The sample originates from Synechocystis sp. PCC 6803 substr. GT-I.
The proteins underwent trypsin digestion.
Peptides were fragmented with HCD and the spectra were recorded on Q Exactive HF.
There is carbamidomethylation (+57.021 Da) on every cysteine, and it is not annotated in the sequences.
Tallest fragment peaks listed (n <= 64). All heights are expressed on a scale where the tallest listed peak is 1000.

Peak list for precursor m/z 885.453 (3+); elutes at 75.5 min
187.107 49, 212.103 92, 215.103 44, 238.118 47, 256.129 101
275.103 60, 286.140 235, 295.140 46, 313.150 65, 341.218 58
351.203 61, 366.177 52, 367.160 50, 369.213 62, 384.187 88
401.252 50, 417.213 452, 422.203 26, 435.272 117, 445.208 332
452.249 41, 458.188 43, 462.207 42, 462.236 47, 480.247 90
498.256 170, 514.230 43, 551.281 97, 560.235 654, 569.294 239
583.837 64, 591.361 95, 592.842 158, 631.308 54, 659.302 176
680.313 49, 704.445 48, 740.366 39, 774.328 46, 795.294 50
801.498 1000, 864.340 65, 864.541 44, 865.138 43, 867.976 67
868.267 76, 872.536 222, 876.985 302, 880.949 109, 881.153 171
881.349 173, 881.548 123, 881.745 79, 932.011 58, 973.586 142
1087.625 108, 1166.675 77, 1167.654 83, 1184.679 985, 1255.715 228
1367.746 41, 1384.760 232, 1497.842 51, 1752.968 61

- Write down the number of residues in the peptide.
  25 residues long.

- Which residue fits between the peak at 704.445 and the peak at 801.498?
  A gap of 97.053 fits proline (P), residue mass 97.053.

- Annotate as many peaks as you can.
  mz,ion
435.272,y3
591.361,y5
704.445,y6
801.498,y7
401.252,y7²⁺
872.536,y8
973.586,y9
1087.625,y10
1184.679,y11
592.842,y11²⁺
1255.715,y12
1384.760,y13
1497.842,y14
1752.968,y17
876.985,y17²⁺
275.103,b2
445.208,b4
560.235,b5
659.302,b6
774.328,b7
1166.675,y11-H2O
1167.654,y11-NH3
583.837,y11-H2O²⁺
867.976,y17-H2O²⁺
932.011,y18-H2O²⁺
417.213,a4
631.308,a6
187.107,internal-DV-CO
212.103,internal-PN
215.103,internal-DV
238.118,internal-PGT-H2O
256.129,internal-PGT
286.140,internal-GID
295.140,internal-PNT-H2O
313.150,internal-PNT
369.213,internal-PGTI
384.187,internal-QPGT
458.188,internal-DVDQ
498.256,internal-PGTIE
569.294,internal-PGTIEA

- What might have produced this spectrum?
  (-17.03)-QYGIDVDQPGTIEAPNTAPLGVFLR
ID confidence: near certain, 99%

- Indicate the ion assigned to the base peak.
  It is y7 at m/z 801.498: the last 7 residues (PLGVFLR), charge 1+.

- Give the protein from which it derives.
  Probable phosphoketolase (slr0453, P74690), residues 396 to 420.

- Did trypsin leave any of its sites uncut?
  Missed sites: 0.